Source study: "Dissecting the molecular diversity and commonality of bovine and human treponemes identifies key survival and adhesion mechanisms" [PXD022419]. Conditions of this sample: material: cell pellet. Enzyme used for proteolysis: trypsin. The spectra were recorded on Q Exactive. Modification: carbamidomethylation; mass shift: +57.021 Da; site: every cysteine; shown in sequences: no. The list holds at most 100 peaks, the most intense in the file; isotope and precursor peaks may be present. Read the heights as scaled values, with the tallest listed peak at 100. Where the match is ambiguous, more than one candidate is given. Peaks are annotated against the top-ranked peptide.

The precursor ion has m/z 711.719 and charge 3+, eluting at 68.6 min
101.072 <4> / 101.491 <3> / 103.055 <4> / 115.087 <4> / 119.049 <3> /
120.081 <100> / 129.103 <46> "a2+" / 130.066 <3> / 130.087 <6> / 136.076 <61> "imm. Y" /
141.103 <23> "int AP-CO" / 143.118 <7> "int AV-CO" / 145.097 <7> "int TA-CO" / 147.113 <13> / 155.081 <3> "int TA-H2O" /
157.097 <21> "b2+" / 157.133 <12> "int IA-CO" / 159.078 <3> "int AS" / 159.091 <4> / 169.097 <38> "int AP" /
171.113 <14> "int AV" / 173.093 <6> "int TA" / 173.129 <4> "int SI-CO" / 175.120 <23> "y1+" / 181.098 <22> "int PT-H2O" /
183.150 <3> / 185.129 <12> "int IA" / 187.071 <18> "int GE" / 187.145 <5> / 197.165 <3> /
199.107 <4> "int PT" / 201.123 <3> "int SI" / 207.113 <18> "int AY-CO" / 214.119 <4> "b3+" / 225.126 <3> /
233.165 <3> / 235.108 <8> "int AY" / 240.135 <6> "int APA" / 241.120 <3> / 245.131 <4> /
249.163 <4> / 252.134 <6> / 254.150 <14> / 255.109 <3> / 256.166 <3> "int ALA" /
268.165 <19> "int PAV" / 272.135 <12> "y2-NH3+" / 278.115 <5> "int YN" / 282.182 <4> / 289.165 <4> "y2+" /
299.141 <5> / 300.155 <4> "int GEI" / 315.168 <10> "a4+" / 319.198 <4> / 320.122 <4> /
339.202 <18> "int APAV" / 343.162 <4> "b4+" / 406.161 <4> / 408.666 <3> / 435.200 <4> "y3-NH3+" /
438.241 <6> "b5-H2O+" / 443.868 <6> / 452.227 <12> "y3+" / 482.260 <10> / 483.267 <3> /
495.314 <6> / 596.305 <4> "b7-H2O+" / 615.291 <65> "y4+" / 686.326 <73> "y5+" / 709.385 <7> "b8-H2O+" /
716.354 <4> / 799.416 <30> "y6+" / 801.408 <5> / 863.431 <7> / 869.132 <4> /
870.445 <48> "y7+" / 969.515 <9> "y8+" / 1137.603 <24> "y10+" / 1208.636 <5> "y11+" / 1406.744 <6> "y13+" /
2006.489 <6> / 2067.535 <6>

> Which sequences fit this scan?
GVGEIASIPTAPAVALAYYNR (99%)